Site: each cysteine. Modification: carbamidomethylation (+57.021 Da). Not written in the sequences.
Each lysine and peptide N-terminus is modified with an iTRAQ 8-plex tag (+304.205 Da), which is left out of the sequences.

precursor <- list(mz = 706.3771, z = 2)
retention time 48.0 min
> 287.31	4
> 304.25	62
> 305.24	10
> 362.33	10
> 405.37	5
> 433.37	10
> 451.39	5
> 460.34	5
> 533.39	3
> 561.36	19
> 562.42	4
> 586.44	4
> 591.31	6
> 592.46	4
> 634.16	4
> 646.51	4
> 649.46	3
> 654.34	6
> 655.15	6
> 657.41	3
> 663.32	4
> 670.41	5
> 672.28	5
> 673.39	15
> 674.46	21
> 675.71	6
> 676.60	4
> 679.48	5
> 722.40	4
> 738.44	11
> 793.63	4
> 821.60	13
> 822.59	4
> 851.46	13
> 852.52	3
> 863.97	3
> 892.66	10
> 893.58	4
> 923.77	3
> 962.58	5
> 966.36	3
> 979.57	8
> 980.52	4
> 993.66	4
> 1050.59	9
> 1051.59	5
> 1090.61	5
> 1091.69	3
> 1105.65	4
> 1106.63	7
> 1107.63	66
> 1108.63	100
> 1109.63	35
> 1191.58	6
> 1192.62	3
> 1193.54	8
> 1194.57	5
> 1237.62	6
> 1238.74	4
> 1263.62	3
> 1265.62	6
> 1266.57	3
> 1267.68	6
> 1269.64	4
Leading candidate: GAQLFATDER
ID confidence: 0.99
Mods: only the fixed ones | Calculated monoisotopic mass: 1410.7410 Da | Precursor mass error: -1.0 ppm | Share of listed intensity explained: 62% | From protein: tRNA N6-adenosine threonylcarbamoyltransferase (Osgep, Q9WVS2) | Measured neutral mass: 1410.740 Da | Order not fixed by the main ion series: none
Explained peaks:
> 287.31	4 <unassigned>
> 304.25	62 <y2+>
> 305.24	10 <unassigned>
> 362.33	10 <b1+>
> 405.37	5 <a2+>
> 433.37	10 <b2+>
> 451.39	5 <unassigned>
> 460.34	5 <unassigned>
> 533.39	3 <a3+>
> 561.36	19 <b3+>
> 562.42	4 <b3+ isotope>
> 586.44	4 <unassigned>
> 591.31	6 <y5+>
> 592.46	4 <unassigned>
> 634.16	4 <unassigned>
> 646.51	4 <a4+>
> 649.46	3 <unassigned>
> 654.34	6 <unassigned>
> 655.15	6 <unassigned>
> 657.41	3 <b4-NH3+>
> 663.32	4 <unassigned>
> 670.41	5 <unassigned>
> 672.28	5 <unassigned>
> 673.39	15 <unassigned>
> 674.46	21 <b4+>
> 675.71	6 <unassigned>
> 676.60	4 <unassigned>
> 679.48	5 <unassigned>
> 722.40	4 <unassigned>
> 738.44	11 <y6+>
> 793.63	4 <unassigned>
> 821.60	13 <b5+>
> 822.59	4 <b5+ isotope>
> 851.46	13 <y7+>
> 852.52	3 <y7+ isotope>
> 863.97	3 <unassigned>
> 892.66	10 <b6+>
> 893.58	4 <b6+ isotope>
> 923.77	3 <unassigned>
> 962.58	5 <y8-NH3+>
> 966.36	3 <unassigned>
> 979.57	8 <y8+>
> 980.52	4 <y8+ isotope>
> 993.66	4 <b7+>
> 1050.59	9 <y9+>
> 1051.59	5 <y9+ isotope>
> 1090.61	5 <b8-H2O+>
> 1091.69	3 <unassigned>
> 1105.65	4 <unassigned>
> 1106.63	7 <unassigned>
> 1107.63	66 <unassigned>
> 1108.63	100 <b8+>
> 1109.63	35 <b8+ isotope>
> 1191.58	6 <unassigned>
> 1192.62	3 <unassigned>
> 1193.54	8 <unassigned>
> 1194.57	5 <unassigned>
> 1237.62	6 <b9+>
> 1238.74	4 <b9+ isotope>
> 1263.62	3 <unassigned>
> 1265.62	6 <unassigned>
> 1266.57	3 <unassigned>
> 1267.68	6 <unassigned>
> 1269.64	4 <unassigned>

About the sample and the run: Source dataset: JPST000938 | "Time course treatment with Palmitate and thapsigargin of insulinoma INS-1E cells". Taxonomy: Rattus rattus. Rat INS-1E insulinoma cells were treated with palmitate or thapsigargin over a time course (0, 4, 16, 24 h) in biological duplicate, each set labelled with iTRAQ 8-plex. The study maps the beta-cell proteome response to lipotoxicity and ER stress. The sample: material: INS-1E insulinoma cells; strain: INS-1E. Digest: trypsin. Instrument and fragmentation method: LTQ Orbitrap Velos, CID. Fragment tolerance: 0.5 m/z.